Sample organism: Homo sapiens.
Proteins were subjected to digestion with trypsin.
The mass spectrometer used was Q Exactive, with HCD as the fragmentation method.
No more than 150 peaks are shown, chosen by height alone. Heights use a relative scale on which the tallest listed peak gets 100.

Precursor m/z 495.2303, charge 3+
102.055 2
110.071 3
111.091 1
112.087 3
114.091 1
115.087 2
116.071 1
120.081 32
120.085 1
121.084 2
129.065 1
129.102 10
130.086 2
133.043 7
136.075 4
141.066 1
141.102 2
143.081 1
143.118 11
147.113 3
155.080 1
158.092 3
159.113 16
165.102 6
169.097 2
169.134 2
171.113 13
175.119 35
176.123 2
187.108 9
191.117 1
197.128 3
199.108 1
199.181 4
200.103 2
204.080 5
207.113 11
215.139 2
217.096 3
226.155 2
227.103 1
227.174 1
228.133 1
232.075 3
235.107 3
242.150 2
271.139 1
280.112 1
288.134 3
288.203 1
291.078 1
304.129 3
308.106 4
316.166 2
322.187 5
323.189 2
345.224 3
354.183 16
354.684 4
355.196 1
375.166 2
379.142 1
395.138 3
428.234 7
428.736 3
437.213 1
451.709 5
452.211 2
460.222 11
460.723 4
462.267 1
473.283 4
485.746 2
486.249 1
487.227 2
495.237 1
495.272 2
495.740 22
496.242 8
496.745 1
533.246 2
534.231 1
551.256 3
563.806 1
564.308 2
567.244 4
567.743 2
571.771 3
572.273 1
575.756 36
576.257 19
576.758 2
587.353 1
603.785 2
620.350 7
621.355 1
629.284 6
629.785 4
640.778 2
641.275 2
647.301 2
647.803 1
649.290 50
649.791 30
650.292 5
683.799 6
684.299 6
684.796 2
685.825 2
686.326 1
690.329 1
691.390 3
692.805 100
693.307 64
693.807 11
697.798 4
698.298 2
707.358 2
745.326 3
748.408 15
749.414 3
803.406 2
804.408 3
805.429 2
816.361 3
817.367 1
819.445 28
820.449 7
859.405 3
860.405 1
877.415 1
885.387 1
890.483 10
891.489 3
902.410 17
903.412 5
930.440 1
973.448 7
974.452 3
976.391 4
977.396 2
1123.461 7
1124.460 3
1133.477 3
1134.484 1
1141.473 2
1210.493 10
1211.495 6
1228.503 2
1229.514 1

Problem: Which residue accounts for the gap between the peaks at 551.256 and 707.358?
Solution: Delta = 156.102; match: arginine (R) (residue mass 156.101).

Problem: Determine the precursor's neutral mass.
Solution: In daltons, 1482.669, from (m/z − 1.00728) × 3.

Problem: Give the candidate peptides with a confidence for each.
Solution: VSFC[Carbamidomethyl]APDRNFDR (very high, 99%)

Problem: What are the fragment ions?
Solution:
y11++ 692.805
y11++ isotope 693.307
y10++ 649.290
y9++ 575.756
y1 175.119
Imm-F 120.081
y10++ isotope 649.791
y9++ isotope 576.257
y7-NH3 902.410
a2 159.113
y5++ 354.183
int. SF-CO 207.113
y11++ 2nd isotope 693.807
y7++ 460.222
b2 187.108
y8-NH3 973.448
Imm-C(cam) 133.043
y11-H2O++ 683.799
y11-H2O++ isotope 684.299
y7-NH3 isotope 903.412
y7-NH3++ 451.709
y10++ 2nd isotope 650.292
int. C[Carbamidomethyl]A-CO 204.080
y9-NH3++ 567.244
y7++ isotope 460.723
int. FC[Carbamidomethyl] 308.106
y5++ isotope 354.684
int. PDRNFD 745.326
y9-NH3 1133.477
y8-NH3 isotope 974.452
int. SFC[Carbamidomethyl] 395.138
int. C[Carbamidomethyl]A 232.075
Imm-R-NH3 112.087
int. SF 235.107
int. SF-H2O 217.096
y1-NH3 158.092
y4 551.256
y9++ 2nd isotope 576.758
y4-H2O 533.246
b2-H2O 169.097
y8-NH3++ 487.227
y10-NH3++ 640.778
y7-NH3++ isotope 452.211
y1 isotope 176.123
y9-NH3++ isotope 567.743
y11-H2O++ 2nd isotope 684.796
Imm-F isotope 121.084
y10-NH3++ isotope 641.275
y5 707.358
b3-H2O 316.166
y9-NH3 isotope 1134.484
y5-NH3 690.329
int. FC[Carbamidomethyl]-CO 280.112
int. FC[Carbamidomethyl]A 379.142
y3 437.213
y4-NH3 534.231
Likely also present: VAAGAFQGLR (2+), giving b2 171.113, b3 242.150, y2 288.203, y3 345.224, y4 473.283, y5 620.350, y6 691.390, y7 748.408, y8 819.445, y9 890.483